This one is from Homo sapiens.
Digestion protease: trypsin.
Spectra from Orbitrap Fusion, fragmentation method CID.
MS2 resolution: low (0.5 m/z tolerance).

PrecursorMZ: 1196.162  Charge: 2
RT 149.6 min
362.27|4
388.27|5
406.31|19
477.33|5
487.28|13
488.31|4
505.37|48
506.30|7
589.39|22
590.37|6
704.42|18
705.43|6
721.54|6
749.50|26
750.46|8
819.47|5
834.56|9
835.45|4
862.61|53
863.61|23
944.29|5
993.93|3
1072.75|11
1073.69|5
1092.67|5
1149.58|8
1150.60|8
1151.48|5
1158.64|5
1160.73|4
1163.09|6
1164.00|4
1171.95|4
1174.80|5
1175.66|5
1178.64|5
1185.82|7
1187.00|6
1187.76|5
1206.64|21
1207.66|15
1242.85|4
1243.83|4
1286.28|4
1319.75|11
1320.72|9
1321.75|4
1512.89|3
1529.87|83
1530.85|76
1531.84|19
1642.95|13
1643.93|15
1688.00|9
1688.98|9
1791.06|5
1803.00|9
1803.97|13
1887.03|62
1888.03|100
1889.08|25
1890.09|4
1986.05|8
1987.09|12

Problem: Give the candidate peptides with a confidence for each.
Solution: (+304.21)-TVPFLPLLGGC(+57.02)IDDTILSR 0.99

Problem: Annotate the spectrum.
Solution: 406.31 b1, 477.33 a2, 487.28 b2-H2O, 505.37 b2, 506.30 b2 M+1, 589.39 y5, 590.37 y5 M+1, 704.42 y6, 705.43 y6 M+1, 721.54 a4, 749.50 b4, 750.46 b4 M+1, 819.47 y7, 834.56 a5, 862.61 b5, 863.61 b5 M+1, 944.29 y17++, 1072.75 b7, 1073.69 b7 M+1, 1092.67 y9, 1149.58 y10, 1185.82 b8, 1206.64 y11, 1207.66 y11 M+1, 1242.85 b9, 1243.83 b9 M+1, 1319.75 y12, 1320.72 y12 M+1, 1512.89 y14-NH3, 1529.87 y14, 1530.85 y14 M+1, 1642.95 y15, 1643.93 y15 M+1, 1688.00 b13, 1688.98 b13 M+1, 1803.00 b14, 1803.97 b14 M+1, 1887.03 y17, 1986.05 y18, 1987.09 y18 M+1

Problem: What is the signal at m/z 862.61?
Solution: m/z 862.61 corresponds to b5, i.e. the first 5 residues (TVPFL), charge 1+.

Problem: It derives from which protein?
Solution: Large ribosomal subunit protein uL10m (MRPL10, Q7Z7H8), residues 170 to 188.

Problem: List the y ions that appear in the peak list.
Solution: y5, y6, y7, y9, y10, y11, y12, y14, y15, y17 and y18.